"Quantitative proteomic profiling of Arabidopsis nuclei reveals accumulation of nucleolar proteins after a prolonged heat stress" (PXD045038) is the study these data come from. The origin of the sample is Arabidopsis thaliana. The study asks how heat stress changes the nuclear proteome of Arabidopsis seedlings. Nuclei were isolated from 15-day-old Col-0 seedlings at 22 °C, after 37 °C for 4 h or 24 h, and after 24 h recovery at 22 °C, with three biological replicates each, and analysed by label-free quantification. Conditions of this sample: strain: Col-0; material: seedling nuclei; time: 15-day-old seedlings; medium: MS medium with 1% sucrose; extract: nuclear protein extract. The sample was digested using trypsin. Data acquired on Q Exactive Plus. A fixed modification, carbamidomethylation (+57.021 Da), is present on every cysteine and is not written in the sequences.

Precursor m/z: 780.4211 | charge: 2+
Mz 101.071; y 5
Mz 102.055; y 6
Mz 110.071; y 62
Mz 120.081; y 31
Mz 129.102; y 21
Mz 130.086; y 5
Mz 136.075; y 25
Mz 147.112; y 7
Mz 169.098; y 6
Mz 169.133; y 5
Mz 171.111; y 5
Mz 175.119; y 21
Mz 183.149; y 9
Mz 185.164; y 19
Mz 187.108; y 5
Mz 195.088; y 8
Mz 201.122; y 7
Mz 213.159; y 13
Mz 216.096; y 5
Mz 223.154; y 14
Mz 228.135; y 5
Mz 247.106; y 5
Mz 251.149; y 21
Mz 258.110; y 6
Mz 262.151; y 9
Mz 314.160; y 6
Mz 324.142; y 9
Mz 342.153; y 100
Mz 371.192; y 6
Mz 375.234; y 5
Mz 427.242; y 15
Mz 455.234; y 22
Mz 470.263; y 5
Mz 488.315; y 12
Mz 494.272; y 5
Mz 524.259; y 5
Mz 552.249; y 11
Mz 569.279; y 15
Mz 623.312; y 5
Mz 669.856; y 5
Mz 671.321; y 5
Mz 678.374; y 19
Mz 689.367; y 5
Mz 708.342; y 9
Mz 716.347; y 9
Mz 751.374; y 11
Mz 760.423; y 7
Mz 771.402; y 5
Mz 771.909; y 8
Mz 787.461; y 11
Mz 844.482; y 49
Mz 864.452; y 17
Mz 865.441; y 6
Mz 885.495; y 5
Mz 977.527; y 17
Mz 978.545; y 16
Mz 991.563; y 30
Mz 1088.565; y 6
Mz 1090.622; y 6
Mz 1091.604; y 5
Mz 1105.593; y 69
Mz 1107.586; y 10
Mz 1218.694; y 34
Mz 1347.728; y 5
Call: FGHLNFGGLELLSR
Reliability: 99%
Calculated monoisotopic mass: 1558.8256 Da
Precursor mass error: +1.3 ppm
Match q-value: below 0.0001
Precursor neutral mass: 1558.828 Da
Order not fixed by the main ion series: F1-G2, G8-E10
Matched peaks:
Mz 101.071; y 5; assignment n/a
Mz 102.055; y 6; assignment Imm-E
Mz 110.071; y 62; assignment Imm-H
Mz 120.081; y 31; assignment Imm-F
Mz 129.102; y 21; assignment n/a
Mz 130.086; y 5; assignment n/a
Mz 136.075; y 25; assignment n/a
Mz 147.112; y 7; assignment n/a
Mz 169.098; y 6; assignment n/a
Mz 169.133; y 5; assignment n/a
Mz 171.111; y 5; assignment int(GL)
Mz 175.119; y 21; assignment y1
Mz 183.149; y 9; assignment n/a
Mz 185.164; y 19; assignment n/a
Mz 187.108; y 5; assignment n/a
Mz 195.088; y 8; assignment int(GH)
Mz 201.122; y 7; assignment int(LS)
Mz 213.159; y 13; assignment n/a
Mz 216.096; y 5; assignment n/a
Mz 223.154; y 14; assignment int(HL-28)
Mz 228.135; y 5; assignment int(LN)
Mz 247.106; y 5; assignment n/a
Mz 251.149; y 21; assignment int(HL)
Mz 258.110; y 6; assignment n/a
Mz 262.151; y 9; assignment y2
Mz 314.160; y 6; assignment a3
Mz 324.142; y 9; assignment b3-18
Mz 342.153; y 100; assignment b3
Mz 371.192; y 6; assignment n/a
Mz 375.234; y 5; assignment y3
Mz 427.242; y 15; assignment a4
Mz 455.234; y 22; assignment b4
Mz 470.263; y 5; assignment n/a
Mz 488.315; y 12; assignment y4
Mz 494.272; y 5; assignment n/a
Mz 524.259; y 5; assignment n/a
Mz 552.249; y 11; assignment b5-17
Mz 569.279; y 15; assignment b5
Mz 623.312; y 5; assignment n/a
Mz 669.856; y 5; assignment y12-17^2
Mz 671.321; y 5; assignment n/a
Mz 678.374; y 19; assignment y12^2
Mz 689.367; y 5; assignment n/a
Mz 708.342; y 9; assignment n/a
Mz 716.347; y 9; assignment b6
Mz 751.374; y 11; assignment n/a
Mz 760.423; y 7; assignment n/a
Mz 771.402; y 5; assignment precursor-18^2
Mz 771.909; y 8; assignment precursor-17^2
Mz 787.461; y 11; assignment y7
Mz 844.482; y 49; assignment y8
Mz 864.452; y 17; assignment n/a
Mz 865.441; y 6; assignment n/a
Mz 885.495; y 5; assignment n/a
Mz 977.527; y 17; assignment n/a
Mz 978.545; y 16; assignment n/a
Mz 991.563; y 30; assignment y9
Mz 1088.565; y 6; assignment y10-17
Mz 1090.622; y 6; assignment n/a
Mz 1091.604; y 5; assignment n/a
Mz 1105.593; y 69; assignment y10
Mz 1107.586; y 10; assignment n/a
Mz 1218.694; y 34; assignment y11
Mz 1347.728; y 5; assignment n/a